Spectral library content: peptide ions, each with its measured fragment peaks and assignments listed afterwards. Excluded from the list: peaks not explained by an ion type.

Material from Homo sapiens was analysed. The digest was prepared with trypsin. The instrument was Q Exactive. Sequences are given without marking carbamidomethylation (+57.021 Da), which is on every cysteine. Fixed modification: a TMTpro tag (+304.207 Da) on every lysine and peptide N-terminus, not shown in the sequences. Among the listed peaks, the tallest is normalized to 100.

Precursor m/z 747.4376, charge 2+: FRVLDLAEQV
305.21 <7%> [intact tag] 442.23 <2%> [LAEQ internal] 468.28 <23%> [b5++] 524.83 <2%> [b6++] 560.35 <7%> [b7++] 591.36 <3%> [b2-NH3]
608.38 <2%> [b2] 624.87 <18%> [b8++] 688.90 <38%> [b9++] 690.43 <5%> [b3-NH3] 738.92 <18%> [precursor-NH3++] 820.54 <5%> [b4]
918.54 <24%> [b5-NH3] 935.56 <55%> [b5] 1048.65 <17%> [b6] 1091.69 <18%> [a7] 1119.68 <41%> [b7] 1220.74 <35%> [a8]
1248.73 <100%> [b8]
Estimated confidence: secure, 98%